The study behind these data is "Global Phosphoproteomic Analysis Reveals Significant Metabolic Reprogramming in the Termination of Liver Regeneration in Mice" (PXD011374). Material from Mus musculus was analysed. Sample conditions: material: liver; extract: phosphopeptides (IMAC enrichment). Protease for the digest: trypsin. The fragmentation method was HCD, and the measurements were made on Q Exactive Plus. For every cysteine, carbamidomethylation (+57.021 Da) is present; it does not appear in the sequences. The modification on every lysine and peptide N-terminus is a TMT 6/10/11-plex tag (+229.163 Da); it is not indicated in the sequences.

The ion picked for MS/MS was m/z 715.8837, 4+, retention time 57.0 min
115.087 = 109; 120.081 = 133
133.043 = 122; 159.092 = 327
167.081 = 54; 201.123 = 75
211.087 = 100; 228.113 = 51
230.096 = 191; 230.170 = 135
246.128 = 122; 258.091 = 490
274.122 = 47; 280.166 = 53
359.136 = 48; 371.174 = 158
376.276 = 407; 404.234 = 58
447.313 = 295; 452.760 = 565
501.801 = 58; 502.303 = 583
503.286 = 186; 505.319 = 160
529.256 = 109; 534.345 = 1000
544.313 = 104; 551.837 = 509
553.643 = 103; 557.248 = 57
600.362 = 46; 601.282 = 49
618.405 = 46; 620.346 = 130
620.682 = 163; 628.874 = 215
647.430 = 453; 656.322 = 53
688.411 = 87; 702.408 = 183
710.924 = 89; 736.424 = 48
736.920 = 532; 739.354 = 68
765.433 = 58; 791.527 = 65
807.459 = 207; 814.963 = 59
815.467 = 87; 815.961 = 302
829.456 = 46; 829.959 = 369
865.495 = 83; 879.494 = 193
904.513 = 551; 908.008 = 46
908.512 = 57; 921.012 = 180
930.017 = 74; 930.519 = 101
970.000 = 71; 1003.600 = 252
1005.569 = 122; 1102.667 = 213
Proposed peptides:
* GKFPDVPGFS[Phospho]WVTPCISAK	0.99
Elemental formula: C122[13C]12H206N26[15N]3O35PS; Theoretical neutral mass: 2859.5003 Da; Mass error: +1.9 ppm; Share of listed intensity explained: 77%; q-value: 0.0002; Source protein: Arginase-1 (Arg1, Q61176); Position in protein: 154-172; Species: Mus musculus; Order not shown by the fragments: G1-D5, S10-V12
Interpreted peaks:
115.087 = 109 <unknown>; 120.081 = 133 <immonium F>
133.043 = 122 <immonium C(cam)>; 159.092 = 327 <immonium W>
167.081 = 54 <unknown>; 201.123 = 75 <int VT>
211.087 = 100 <unknown>; 228.113 = 51 <unknown>
230.096 = 191 <int PC-CO>; 230.170 = 135 <whole tag>
246.128 = 122 <int CI-CO>; 258.091 = 490 <int PC>
274.122 = 47 <int CI>; 280.166 = 53 <unknown>
359.136 = 48 <int TPC>; 371.174 = 158 <int PCI>
376.276 = 407 <y(1)+>; 404.234 = 58 <y(5)++>
447.313 = 295 <y(2)+>; 452.760 = 565 <y(6)++>
501.801 = 58 <unknown>; 502.303 = 583 <b(5)++>
503.286 = 186 <y(7)++>; 505.319 = 160 <unknown>
529.256 = 109 <unknown>; 534.345 = 1000 <y(3)+>
544.313 = 104 <unknown>; 551.837 = 509 <b(6)++>
553.643 = 103 <unknown>; 557.248 = 57 <unknown>
600.362 = 46 <b(7)++>; 601.282 = 49 <unknown>
618.405 = 46 <unknown>; 620.346 = 130 <unknown>
620.682 = 163 <unknown>; 628.874 = 215 <b(8)++>
647.430 = 453 <y(4)+>; 656.322 = 53 <unknown>
688.411 = 87 <unknown>; 702.408 = 183 <b(9)++>
710.924 = 89 <unknown>; 736.424 = 48 <unknown>
736.920 = 532 <b(10)-H3PO4++>; 739.354 = 68 <unknown>
765.433 = 58 <unknown>; 791.527 = 65 <unknown>
807.459 = 207 <y(5)+>; 814.963 = 59 <unknown>
815.467 = 87 <unknown>; 815.961 = 302 <unknown>
829.456 = 46 <unknown>; 829.959 = 369 <b(11)-H3PO4++>
865.495 = 83 <unknown>; 879.494 = 193 <b(12)-H3PO4++>
904.513 = 551 <y(6)+>; 908.008 = 46 <unknown>
908.512 = 57 <unknown>; 921.012 = 180 <unknown>
930.017 = 74 <b(13)-H3PO4++>; 930.519 = 101 <b(13)-H3PO4++ 13C>
970.000 = 71 <b(13)-H2O++>; 1003.600 = 252 <b(5)+>
1005.569 = 122 <y(7)+>; 1102.667 = 213 <b(6)+>